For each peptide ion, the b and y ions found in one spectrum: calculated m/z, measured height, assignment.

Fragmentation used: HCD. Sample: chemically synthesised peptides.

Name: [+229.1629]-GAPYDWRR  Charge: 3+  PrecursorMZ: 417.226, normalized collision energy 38
166.114	20	y(2)++
175.119	310	y(1)
259.153	999	y(3)++
287.192	110	b(1)
316.667	20	y(4)++
358.229	500	b(2)
446.725	50	y(6)++
455.282	10	b(3)
517.299	10	y(3)
618.345	20	b(4)
733.372	80	b(5)

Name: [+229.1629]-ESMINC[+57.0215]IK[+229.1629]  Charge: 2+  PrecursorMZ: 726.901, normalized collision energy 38
359.213	719	b(1)
376.276	999	y(1)
446.245	609	b(2)
489.360	310	y(2)
577.285	899	b(3)
649.390	330	y(3)
690.369	470	b(4)
763.433	519	y(4)
804.412	330	b(5)
876.517	220	y(5)
964.443	280	b(6)
1007.558	90	y(6)
1077.527	150	b(7)
1094.590	260	y(7)

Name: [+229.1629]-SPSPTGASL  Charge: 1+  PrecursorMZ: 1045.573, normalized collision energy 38
219.134	100	y(2)
317.202	999	b(1)
347.193	30	y(4)
414.255	40	b(2)
448.240	50	y(5)
501.287	659	b(3)
545.293	430	y(6)
632.325	60	y(7)
699.387	160	b(5)
729.378	170	y(8)
756.409	240	b(6)
827.446	180	b(7)
914.478	80	b(8)

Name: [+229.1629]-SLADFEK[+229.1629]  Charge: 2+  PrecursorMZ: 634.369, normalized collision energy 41
317.202	589	b(1)
376.276	470	y(1)
430.286	340	b(2)
501.323	240	b(3)
505.318	190	y(2)
616.350	999	b(4)
652.387	559	y(3)
763.419	160	b(5)
767.414	170	y(4)
838.451	180	y(5)
892.461	160	b(6)
951.535	120	y(6)

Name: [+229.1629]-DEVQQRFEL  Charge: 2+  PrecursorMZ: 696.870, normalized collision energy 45
132.102	50	y(1)
345.197	519	b(1)
474.240	999	b(2)
493.267	180	b(6)++
564.314	60	y(4)
573.308	739	b(3)
631.322	30	b(8)++
692.373	50	y(5)
701.367	519	b(4)
820.431	60	y(6)
829.425	150	b(5)
919.500	110	y(7)
1048.542	240	y(8)

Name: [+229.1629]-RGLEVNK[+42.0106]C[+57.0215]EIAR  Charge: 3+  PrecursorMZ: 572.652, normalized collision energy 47
175.119	999	y(1)
193.639	140	b(1)++
222.150	160	b(2)++
246.156	250	y(2)
278.692	70	b(3)++
343.213	470	b(4)++
359.240	290	y(3)
386.271	150	b(1)
392.748	40	b(5)++
443.293	60	b(2)
449.769	120	b(6)++
488.283	170	y(4)
534.822	80	b(7)++
556.377	50	b(3)
614.837	20	b(8)++
648.313	180	y(5)
685.419	140	b(4)
784.488	20	b(5)
818.419	40	y(6)
898.531	100	b(6)
932.462	30	y(7)

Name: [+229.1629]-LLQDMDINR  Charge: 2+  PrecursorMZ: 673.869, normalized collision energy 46
175.119	989	y(1)
289.162	220	y(2)
343.254	999	b(1)
402.246	869	y(3)
456.338	450	b(2)
517.273	60	y(4)
584.397	160	b(3)
648.313	310	y(5)
699.424	619	b(4)
763.340	40	y(6)
830.464	40	b(5)
945.491	220	b(6)
1004.483	30	y(8)

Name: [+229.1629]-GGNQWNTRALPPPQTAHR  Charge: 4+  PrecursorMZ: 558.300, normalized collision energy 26
175.119	21	y(1)
312.178	11	y(2)
355.191	11	y(6)++
383.215	32	y(3)
403.717	64	y(7)++
452.243	128	y(8)++
484.263	138	y(4)
586.315	21	b(4)
607.815	287	b(9)++
612.321	74	y(5)
664.357	999	b(10)++
709.374	266	y(6)
712.883	42	b(11)++
729.900	21	y(13)++
761.410	21	b(12)++
806.427	74	y(7)
873.966	21	b(14)++
903.480	11	y(8)

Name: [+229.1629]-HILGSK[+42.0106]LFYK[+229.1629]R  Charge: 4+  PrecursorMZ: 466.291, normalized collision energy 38
175.119	60	y(1)
184.118	70	b(1)++
240.660	30	b(2)++
348.224	20	y(3)++
367.229	999	b(1)
369.229	20	b(5)++
421.758	70	y(4)++
478.300	120	y(5)++
480.313	450	b(2)
563.353	70	y(6)++
593.397	90	b(3)
606.869	100	y(7)++
635.379	699	y(8)++
650.419	10	b(4)
691.922	200	y(9)++
695.440	10	y(3)
842.509	20	y(4)
955.593	10	y(5)